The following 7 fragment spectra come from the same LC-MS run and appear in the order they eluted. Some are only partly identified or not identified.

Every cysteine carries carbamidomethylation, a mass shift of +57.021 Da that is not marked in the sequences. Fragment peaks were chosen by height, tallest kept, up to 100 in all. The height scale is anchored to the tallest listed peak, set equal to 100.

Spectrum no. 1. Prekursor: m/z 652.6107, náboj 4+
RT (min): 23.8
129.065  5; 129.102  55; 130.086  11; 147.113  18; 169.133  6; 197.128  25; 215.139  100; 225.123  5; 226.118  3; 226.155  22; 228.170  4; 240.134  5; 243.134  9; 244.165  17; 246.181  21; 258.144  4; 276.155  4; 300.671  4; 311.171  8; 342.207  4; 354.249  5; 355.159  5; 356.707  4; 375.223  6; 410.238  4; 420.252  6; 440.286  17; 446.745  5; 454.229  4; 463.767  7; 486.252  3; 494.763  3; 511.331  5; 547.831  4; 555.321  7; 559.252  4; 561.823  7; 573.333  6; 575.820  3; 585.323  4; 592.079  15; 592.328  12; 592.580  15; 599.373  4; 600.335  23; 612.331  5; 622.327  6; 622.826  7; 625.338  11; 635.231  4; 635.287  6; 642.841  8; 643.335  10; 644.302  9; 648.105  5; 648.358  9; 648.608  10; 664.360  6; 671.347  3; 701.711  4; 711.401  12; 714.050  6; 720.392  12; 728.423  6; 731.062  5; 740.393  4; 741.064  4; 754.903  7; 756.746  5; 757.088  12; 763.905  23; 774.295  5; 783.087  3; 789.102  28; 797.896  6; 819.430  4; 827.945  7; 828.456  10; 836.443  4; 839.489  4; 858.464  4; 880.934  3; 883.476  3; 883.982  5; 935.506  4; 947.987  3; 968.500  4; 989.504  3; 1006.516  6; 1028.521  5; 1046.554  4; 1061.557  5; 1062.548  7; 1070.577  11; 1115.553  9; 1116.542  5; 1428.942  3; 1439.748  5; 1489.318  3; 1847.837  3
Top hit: EIPKKEEVKSPVKEEEKPQEVK (prob. 0.99)
Mass error: -1.2 ppm; Residues the ladder does not order: E1-I2, P11-V12, P18-Q19
Explained peaks:
129.10: y1-H2O+
130.09: y1-NH3+
147.11: y1+
169.13: internal PV-CO
197.13: internal PV
215.14: a2+
225.12: b2-H2O+
226.12: internal PQ
226.16: internal PK
228.17: y2-H2O+
240.13: internal KE-H2O
243.13: b2+
246.18: y2+
258.14: internal KE
300.67: y5++
354.25: internal PKK
355.16: internal PQE
375.22: y3+
454.23: internal PQEV
486.25: y4-NH3+
575.82: b10-H2O++
585.32: y15+++
592.08: y20++++
592.33: y20++++ 13C
592.58: y20++++ 13C2
600.34: y5+
612.33: internal PKKEE
622.33: y10++
622.83: y10++ 13C
648.11: precursor-H2O++++
648.36: precursor-NH3++++
648.61: precursor-NH3++++ 13C
671.35: y17+++
711.40: y6-NH3+
714.05: y18+++
720.39: y12++
728.42: y6+
754.90: y13-H2O++
756.75: y19+++
763.91: y13++
789.10: y20+++
819.43: y14-NH3++
827.95: y14++
836.44: b7-H2O+
935.51: b8-H2O+
968.50: y8-H2O+
1006.52: y17++
1061.56: y18-H2O++
1070.58: y18++
1115.55: y9+
1439.75: y12+

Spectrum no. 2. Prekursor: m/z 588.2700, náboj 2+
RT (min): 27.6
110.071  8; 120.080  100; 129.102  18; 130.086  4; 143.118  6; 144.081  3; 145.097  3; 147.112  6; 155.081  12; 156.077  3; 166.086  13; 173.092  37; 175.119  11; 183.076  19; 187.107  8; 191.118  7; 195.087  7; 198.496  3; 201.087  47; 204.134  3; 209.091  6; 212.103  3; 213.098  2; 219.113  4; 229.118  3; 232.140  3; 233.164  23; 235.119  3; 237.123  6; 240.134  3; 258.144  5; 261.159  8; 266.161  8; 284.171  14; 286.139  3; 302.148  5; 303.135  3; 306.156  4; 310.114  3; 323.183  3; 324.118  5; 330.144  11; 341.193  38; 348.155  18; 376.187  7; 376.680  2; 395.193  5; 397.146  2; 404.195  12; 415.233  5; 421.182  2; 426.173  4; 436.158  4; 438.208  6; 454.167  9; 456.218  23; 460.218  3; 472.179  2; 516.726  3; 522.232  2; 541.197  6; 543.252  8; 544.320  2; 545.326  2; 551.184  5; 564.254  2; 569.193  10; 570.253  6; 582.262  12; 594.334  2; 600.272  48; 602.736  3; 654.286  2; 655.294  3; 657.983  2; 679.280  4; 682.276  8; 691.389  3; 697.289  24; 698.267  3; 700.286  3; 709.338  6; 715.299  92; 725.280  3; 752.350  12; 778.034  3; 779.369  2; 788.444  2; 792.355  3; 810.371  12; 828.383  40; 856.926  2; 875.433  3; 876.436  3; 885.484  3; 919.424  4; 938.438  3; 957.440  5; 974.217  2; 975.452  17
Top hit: EAFLN[Deamidated]GSDGHK (prob. 0.99)
Mass error: -0.0 ppm; Residues the ladder does not order: E1-A2
Explained peaks:
110.07: immonium H
120.08: immonium F
129.10: y1-H2O+
130.09: y1-NH3+
147.11: y1+
173.09: a2+
183.08: b2-H2O+
191.12: internal AF-CO
195.09: internal GH
201.09: b2+
219.11: internal AF
229.12: internal LN[Deamidated]
233.16: internal FL-CO
261.16: internal FL
266.16: y2-H2O+
284.17: y2+
286.14: internal LN[Deamidated]G
310.11: internal DGH
323.18: y3-H2O+
330.14: b3-H2O+
341.19: y3+
348.16: b3+
376.19: internal FLN[Deamidated]
397.15: internal SDGH
438.21: y4-H2O+
456.22: y4+
543.25: y5+
582.26: y6-H2O+
600.27: y6+
697.29: y7-H2O+
698.27: y7-NH3+
715.30: y7+
810.37: y8-H2O+
828.38: y8+
957.44: y9-H2O+
975.45: y9+

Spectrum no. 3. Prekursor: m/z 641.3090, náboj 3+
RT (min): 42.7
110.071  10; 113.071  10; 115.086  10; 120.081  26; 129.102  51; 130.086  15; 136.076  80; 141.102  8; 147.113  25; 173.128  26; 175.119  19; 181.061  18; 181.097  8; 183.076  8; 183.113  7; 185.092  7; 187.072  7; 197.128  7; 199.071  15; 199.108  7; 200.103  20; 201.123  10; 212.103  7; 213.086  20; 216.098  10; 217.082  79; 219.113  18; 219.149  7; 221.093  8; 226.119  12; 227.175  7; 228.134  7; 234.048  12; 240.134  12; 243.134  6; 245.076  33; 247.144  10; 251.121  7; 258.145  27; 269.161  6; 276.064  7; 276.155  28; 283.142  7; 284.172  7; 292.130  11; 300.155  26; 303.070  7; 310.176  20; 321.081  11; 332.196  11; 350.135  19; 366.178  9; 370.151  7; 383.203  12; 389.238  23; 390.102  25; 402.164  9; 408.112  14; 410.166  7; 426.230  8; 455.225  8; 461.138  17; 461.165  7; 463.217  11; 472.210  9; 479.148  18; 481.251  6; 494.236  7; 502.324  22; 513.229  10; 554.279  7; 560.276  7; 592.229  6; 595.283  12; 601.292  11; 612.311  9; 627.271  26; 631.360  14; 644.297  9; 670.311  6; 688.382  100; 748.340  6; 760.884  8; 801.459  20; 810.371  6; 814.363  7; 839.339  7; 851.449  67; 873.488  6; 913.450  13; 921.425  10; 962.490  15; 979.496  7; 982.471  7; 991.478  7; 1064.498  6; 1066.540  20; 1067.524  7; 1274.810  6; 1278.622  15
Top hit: DER[Deamidated]KNPDSQYGELIEK (prob. 0.65); else DERKN[Deamidated]PDSQYGELIEK (prob. 0.30)
Localization is not certain.
Explained peaks (best match):
129.10: y1-H2O+
130.09: y1-NH3+
136.08: immonium Y
147.11: y1+
185.09: internal PD-CO
187.07: internal GE
212.10: internal NP
213.09: internal PD
216.10: internal SQ
217.08: a2+
221.09: internal YG
227.18: internal LI
243.13: internal EL
245.08: b2+
258.15: y2-H2O+
276.16: y2+
292.13: internal QY
300.16: internal GEL
350.14: internal YGE
389.24: y3+
402.16: b3+
426.23: y7++
455.23: internal KNPD
463.22: internal YGEL
472.21: b8++
481.25: y8-H2O++
502.32: y4+
513.23: b4-NH3+
627.27: b5-NH3+
631.36: y5+
644.30: b5+
688.38: y6+
760.88: y13++
839.34: b7-NH3+
851.45: y7+
962.49: y8-NH3+
979.50: y8+
1066.54: y9+
1278.62: y11+

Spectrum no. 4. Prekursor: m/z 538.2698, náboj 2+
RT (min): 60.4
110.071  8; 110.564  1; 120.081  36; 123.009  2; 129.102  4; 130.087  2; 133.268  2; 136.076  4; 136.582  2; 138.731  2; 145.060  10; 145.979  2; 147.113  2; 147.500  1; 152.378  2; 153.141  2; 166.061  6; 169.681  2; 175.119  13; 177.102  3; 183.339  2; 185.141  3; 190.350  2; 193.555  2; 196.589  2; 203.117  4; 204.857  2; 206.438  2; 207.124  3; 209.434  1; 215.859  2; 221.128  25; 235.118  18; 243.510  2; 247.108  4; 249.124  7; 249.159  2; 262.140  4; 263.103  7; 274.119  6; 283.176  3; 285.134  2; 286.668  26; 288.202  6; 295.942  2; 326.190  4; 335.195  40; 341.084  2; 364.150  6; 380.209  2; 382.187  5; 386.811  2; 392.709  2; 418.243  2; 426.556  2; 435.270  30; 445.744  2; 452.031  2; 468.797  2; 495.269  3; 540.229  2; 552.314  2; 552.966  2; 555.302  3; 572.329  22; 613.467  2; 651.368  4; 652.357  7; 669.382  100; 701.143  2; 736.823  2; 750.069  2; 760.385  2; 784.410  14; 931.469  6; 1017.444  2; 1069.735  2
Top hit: [Carbamyl]-TFDPHFLR (prob. 0.99)
Mass error: +0.3 ppm; Residues the ladder does not order: none
Explained peaks:
110.07: immonium H
120.08: immonium F
145.06: b1+
175.12: y1+
207.12: internal PH-CO
235.12: internal PH
263.10: internal FD
274.12: b2-H2O+
285.13: internal HF
286.67: y4++
288.20: y2+
335.20: y5++
382.19: internal PHF
392.71: y6++
418.24: y3-NH3+
435.27: y3+
495.27: internal PHFL
555.30: y4-NH3+
572.33: y4+
652.36: y5-NH3+
669.38: y5+
784.41: y6+
931.47: y7+

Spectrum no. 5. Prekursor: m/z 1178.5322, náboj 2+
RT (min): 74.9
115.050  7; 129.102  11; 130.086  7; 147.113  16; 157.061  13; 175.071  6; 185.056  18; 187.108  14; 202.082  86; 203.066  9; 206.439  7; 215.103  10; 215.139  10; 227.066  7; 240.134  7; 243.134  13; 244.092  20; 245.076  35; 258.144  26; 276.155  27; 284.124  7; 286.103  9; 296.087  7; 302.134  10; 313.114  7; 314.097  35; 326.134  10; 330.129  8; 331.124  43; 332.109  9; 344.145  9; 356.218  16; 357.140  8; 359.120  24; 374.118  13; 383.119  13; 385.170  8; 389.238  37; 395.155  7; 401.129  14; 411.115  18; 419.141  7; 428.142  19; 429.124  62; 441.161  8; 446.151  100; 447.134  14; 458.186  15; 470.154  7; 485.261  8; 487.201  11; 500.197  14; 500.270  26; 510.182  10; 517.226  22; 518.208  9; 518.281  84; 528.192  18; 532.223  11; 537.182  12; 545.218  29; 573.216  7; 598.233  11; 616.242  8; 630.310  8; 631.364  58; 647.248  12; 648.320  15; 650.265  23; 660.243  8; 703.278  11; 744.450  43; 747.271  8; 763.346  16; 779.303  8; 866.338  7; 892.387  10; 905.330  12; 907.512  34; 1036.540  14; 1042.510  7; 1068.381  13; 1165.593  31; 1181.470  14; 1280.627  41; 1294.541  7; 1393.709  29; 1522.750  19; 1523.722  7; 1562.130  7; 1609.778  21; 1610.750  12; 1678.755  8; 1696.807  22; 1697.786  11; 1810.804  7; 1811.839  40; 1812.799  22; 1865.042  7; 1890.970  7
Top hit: SNEDVN[Deamidated]SSELDEEYLIELEK (prob. 0.99)
Mass error: +0.4 ppm; Residues the ladder does not order: S1-N2
Explained peaks:
129.10: y1-H2O+
130.09: y1-NH3+
147.11: y1+
157.06: internal SS-H2O
175.07: internal SS
185.06: b2-NH3+
187.11: internal DV-CO
202.08: b2+
203.07: internal N[Deamidated]S
215.10: internal DV
215.14: internal EL-CO
227.07: internal ED-H2O
243.13: internal EL
244.09: internal NE
245.08: internal ED
258.14: y2-H2O+
276.16: y2+
284.12: internal VN[Deamidated]S-H2O
302.13: internal VN[Deamidated]S
313.11: b3-H2O+
314.10: b3-NH3+
326.13: internal EDV-H2O
330.13: internal DVN[Deamidated]
331.12: b3+
344.15: internal EDV
356.22: internal LIE
359.12: internal NED
374.12: internal DEE
389.24: y3+
419.14: internal N[Deamidated]SSE
428.14: b4-H2O+
429.12: b4-NH3+
446.15: b4+
458.19: internal NEDV
485.26: internal IELE
487.20: internal ELDE
500.27: y4-H2O+
517.23: a5+
518.28: y4+
528.19: b5-NH3+
537.18: internal DEEY
545.22: b5+
631.36: y5+
660.24: b6+
744.45: y6+
747.27: b7+
907.51: y7+
1165.59: y9+
1280.63: y10+
1393.71: y11+
1522.75: y12+
1609.78: y13+
1696.81: y14+
1811.84: y15+

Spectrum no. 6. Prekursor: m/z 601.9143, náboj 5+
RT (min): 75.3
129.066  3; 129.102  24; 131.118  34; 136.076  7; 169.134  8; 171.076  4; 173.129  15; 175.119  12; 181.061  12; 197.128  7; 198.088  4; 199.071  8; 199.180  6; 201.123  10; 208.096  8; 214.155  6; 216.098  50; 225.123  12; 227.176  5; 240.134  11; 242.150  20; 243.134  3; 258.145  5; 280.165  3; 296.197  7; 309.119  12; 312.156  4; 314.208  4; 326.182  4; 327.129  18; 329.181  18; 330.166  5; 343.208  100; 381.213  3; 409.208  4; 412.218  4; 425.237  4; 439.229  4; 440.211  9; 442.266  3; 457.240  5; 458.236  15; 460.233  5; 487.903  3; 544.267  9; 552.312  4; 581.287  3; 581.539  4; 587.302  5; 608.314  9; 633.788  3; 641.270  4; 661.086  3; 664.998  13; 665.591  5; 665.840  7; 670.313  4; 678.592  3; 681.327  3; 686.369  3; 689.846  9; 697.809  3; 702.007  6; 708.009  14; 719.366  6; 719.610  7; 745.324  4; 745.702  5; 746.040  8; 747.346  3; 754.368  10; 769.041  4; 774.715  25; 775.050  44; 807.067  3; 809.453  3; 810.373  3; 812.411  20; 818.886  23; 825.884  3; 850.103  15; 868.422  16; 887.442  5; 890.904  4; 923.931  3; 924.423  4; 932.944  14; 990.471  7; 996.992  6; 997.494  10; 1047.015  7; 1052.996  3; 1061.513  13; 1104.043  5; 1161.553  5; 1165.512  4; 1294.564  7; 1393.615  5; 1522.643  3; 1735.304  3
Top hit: LQSQLLSIEKEVEEYKNFRPDDPAR with an M+1 precursor (prob. 0.90)
Residues the ladder does not order: L1-Q2, N17-R19, P20-D21, P23-A24
Explained peaks:
136.08: immonium Y
173.13: internal LS-CO
175.12: y1+
198.09: internal QS-H2O
199.18: internal LL-CO
201.12: internal LS
214.16: a2+
216.10: internal QS
225.12: b2-NH3+
227.18: internal LL
240.13: internal EK-H2O
242.15: b2+
243.13: internal IE
258.15: internal EK
296.20: internal LLS-H2O
312.16: b3-NH3+
314.21: internal LLS
326.18: y3-NH3+
329.18: b3+
330.17: internal SIE
343.21: y3+
439.23: b4-H2O+
440.21: b4-NH3+
442.27: internal SQLL
457.24: b4+
458.24: y4+
460.23: y11+++
544.27: y9++
552.31: b5-H2O+
608.31: y10++
665.00: y16+++
670.31: y6+
681.33: y11-NH3++
689.85: y11++
708.01: y17+++
745.70: y18+++
746.04: y18+++ 13C
754.37: y12++
774.72: y19+++
775.05: y19+++ 13C
810.37: y13-NH3++
812.41: y20+++
818.89: y13++
850.10: y21+++
868.42: y14++
923.93: y15-H2O++
924.42: y15-NH3++
932.94: y15++
996.99: y16++
997.49: y16++ 13C
1053.00: y17-NH3++
1061.51: y17++

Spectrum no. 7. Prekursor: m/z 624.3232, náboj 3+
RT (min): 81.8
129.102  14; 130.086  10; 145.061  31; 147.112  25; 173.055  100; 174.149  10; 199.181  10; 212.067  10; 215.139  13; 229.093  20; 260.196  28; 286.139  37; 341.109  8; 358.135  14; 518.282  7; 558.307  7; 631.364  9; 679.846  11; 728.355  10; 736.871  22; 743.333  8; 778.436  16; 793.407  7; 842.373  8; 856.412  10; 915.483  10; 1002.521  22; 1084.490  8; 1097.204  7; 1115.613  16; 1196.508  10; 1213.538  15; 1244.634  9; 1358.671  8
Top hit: [Carbamyl]-ELINNELSHFLEEIK (prob. 0.99)
Mass error: +0.3 ppm; Residues the ladder does not order: none
Explained peaks:
129.10: y1-H2O+
130.09: y1-NH3+
145.06: a1+
147.11: y1+
173.06: b1+
229.09: internal NN
260.20: y2+
286.14: b2+
358.14: internal NNE
518.28: y4+
558.31: y9++
631.36: y5+
679.85: y11++
728.36: y12-NH3++
736.87: y12++
778.44: y6+
793.41: y13++
915.48: y7+
1002.52: y8+
1115.61: y9+
1244.63: y10+
1358.67: y11+

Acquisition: organism=Homo sapiens. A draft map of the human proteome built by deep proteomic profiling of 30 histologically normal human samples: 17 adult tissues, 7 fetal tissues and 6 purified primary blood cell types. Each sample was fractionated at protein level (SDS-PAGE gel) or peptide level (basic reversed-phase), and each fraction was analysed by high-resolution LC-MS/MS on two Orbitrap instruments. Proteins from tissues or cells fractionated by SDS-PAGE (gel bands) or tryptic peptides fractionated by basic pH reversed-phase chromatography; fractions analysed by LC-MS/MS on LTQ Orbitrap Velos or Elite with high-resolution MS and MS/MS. Conditions of this sample: clinical group: histologically normal; time: adult; material: spinal cord; extract: basic reversed-phase peptide fractionation; method: basic reversed-phase fractionation, LTQ Orbitrap Elite; fraction: 15. The sample was digested using trypsin. Precursor fragmentation: HCD.